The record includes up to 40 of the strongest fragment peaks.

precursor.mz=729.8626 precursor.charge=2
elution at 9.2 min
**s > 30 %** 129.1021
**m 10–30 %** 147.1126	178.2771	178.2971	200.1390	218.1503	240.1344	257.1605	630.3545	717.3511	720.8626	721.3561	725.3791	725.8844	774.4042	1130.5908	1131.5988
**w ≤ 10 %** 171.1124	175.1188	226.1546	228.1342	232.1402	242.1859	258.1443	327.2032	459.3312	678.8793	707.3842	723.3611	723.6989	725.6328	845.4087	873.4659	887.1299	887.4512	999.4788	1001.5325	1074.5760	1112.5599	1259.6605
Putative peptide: NLEEKQGAEIDGR
Estimated confidence: near certain
Elemental formula: C59H99N19O24 | Explained intensity: 23% | Species: Mus musculus | Precursor neutral mass: 1457.711 Da | Order not fixed by the main ion series: N1-L2, E3-K5, G7-E9
Ion assignments: 175.1188 y1 | 200.1390 a2 | 228.1342 b2 | 232.1402 y2 | 717.3511 y7 | 720.8626 precursor-H2O^2+ | 721.3561 precursor-NH3^2+ | 845.4087 y8 | 999.4788 b9 | 1112.5599 b10

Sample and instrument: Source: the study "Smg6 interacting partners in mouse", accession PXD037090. Source species: Mus musculus. Experimental condition: material: chromatoid body from testis; genotype: control (Smg6 floxed, Ngn3-Cre negative); extract: DDX4 immunoprecipitation (chromatoid body isolation). The protease used was trypsin. How were the spectra acquired? On LTQ Orbitrap Elite, using HCD.